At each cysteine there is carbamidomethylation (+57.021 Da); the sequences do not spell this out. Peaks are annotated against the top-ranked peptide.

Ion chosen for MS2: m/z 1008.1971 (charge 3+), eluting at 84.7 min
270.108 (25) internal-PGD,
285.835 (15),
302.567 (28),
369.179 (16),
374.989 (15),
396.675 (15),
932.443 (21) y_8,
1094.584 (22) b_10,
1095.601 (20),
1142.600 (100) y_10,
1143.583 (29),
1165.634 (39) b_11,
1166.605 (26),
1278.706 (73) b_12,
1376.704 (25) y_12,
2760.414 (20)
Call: ALINVALDHFAIPGDVSFPLNQAFEAPR (prob. 60%)
Measured neutral mass: 3021.569 Da

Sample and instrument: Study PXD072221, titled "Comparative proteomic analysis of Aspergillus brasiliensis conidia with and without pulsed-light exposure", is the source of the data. The sample analysed here came from Aspergillus brasiliensis CBS 101740. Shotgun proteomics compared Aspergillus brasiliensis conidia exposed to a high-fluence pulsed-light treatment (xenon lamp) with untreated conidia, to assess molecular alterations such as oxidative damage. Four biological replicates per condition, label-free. Sample details: strain: CBS 101740; material: conidia; treatment: pulsed light; dose: 1.24 J/cm2. Peptides were generated by digestion with trypsin. Recorded on Q Exactive HF.